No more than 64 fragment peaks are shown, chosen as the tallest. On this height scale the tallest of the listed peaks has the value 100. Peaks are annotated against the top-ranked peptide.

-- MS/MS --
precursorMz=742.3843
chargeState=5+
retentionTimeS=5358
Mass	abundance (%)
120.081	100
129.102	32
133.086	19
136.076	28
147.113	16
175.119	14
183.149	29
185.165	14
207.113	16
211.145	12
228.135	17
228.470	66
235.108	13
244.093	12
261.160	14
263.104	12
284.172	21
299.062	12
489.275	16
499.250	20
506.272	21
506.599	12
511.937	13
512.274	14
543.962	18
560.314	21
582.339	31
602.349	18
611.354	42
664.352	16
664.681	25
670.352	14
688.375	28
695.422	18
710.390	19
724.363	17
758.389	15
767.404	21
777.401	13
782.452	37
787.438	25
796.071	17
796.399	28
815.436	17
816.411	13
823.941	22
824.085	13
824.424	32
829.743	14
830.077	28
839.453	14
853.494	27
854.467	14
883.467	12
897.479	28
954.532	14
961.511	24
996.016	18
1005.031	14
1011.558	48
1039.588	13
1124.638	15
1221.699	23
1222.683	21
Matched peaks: imm. F = 120.081 | y10 = 1011.558 | y12 2+ = 611.354 | y7 = 782.452 | y1-H2O = 129.102 | y5 = 582.339 | int. PL-CO = 183.149 | b21 3+ M+1 = 830.077 | b20 3+ M+1 = 796.399 | b15 2+ = 897.479 | y8 = 853.494 | b16 2+ = 961.511 | y12 = 1221.699 | b14 2+ = 823.941 | b13 2+ = 767.404 | y2 = 284.172 | y14-H2O 2+ = 710.390 | b17-H2O 2+ = 996.016 | y6 = 695.422 | y12-H2O 2+ = 602.349 | b2 = 228.135 | b14-NH3 2+ = 815.436 | b20 3+ = 796.071 | b6-NH3 = 724.363 | int. SF-CO = 207.113 | y1 = 147.113 | b13-H2O 2+ = 758.389 | y11 = 1124.638 | b17 3+ = 670.352 | y9 = 954.532 | b17 2+ = 1005.031 | b21 3+ = 829.743 | b7 = 854.467 | int. LF = 261.160 | b13 3+ M+1 = 512.274 | int. SF = 235.108 | b9 = 1039.588 | b13 3+ = 511.937 | int. PL = 211.145 | int. FD = 263.104
Possible identities: {"QVIREDLGKEIHDLFQSFDDTPLGTASLAQVHK": "99%"}
Modifications: none | Formula: C164H259N45O53 | Calculated mass: 3706.8955 Da | Share of listed intensity explained: 65% | From protein: AarF domain-containing protein kinase 1 (ADCK1, Q86TW2) | Species: Homo sapiens | Order not fixed by the main ion series: Q1-V2, I3-L7, G8-K9, E10-D13, F18-D20, A29-V31

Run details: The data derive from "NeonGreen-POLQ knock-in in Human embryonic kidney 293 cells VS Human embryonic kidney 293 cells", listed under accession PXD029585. This one is from Homo sapiens. Conditions of this sample: strain: HEK-293T; material: nuclear extract; extract: mNeonGreen-Trap immunoprecipitation. Enzyme used for proteolysis: trypsin. These are HCD spectra acquired on Orbitrap Exploris 480.